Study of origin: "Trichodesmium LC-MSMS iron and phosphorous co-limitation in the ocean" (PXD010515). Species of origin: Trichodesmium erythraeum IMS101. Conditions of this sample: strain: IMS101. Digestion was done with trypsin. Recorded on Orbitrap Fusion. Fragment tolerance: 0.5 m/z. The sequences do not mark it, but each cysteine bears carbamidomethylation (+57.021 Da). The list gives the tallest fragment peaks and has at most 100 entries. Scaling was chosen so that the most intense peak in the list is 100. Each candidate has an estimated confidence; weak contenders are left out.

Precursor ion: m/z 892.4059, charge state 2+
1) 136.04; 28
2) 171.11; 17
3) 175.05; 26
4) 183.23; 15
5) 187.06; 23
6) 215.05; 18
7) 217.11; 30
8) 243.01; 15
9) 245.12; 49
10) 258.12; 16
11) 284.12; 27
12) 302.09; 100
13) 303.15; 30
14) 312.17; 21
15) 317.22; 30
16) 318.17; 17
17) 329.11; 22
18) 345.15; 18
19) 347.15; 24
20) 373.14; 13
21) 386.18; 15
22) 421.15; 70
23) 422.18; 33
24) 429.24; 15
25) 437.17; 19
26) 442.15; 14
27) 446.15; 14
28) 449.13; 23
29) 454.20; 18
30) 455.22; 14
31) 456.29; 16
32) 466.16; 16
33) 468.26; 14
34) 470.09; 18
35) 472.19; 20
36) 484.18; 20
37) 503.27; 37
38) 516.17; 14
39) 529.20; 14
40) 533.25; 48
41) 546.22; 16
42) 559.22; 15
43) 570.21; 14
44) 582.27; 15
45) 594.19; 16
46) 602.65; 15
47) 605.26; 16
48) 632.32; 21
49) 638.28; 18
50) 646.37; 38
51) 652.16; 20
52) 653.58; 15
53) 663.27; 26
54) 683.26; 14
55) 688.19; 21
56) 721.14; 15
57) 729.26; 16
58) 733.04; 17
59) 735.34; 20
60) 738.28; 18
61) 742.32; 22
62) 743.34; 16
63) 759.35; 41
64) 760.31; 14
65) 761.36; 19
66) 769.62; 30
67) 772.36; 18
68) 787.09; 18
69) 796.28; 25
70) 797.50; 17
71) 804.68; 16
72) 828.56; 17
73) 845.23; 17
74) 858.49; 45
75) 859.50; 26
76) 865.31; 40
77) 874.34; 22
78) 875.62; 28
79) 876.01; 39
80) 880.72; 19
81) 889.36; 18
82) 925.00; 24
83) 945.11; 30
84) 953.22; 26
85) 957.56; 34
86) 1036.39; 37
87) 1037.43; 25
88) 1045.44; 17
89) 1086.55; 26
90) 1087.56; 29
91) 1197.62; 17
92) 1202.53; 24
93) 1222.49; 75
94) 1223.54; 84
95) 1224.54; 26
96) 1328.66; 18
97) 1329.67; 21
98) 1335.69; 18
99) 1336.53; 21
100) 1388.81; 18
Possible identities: {"DEGFIGEFEQEGEGIK": "99%"}
Formula: C78H114N18O30; Calculated mass: 1782.7948 Da; Explained intensity: 25%; From protein: Small ribosomal subunit protein uS8 (rpsH, Q110C0); Precursor neutral mass: 1782.797 Da
Marked peaks:
a2: 217.11
b2: 245.12
b3-H2O: 284.12
b3: 302.09
y3: 317.22
a4: 421.15
y4-NH3: 429.24
y4: 446.15
b4: 449.13
y5: 503.27
y6: 632.32
y7-H2O or y13++: 742.32
y8: 889.36
y9: 1036.39
y9 isotope: 1037.43
y11: 1222.49
y12: 1335.69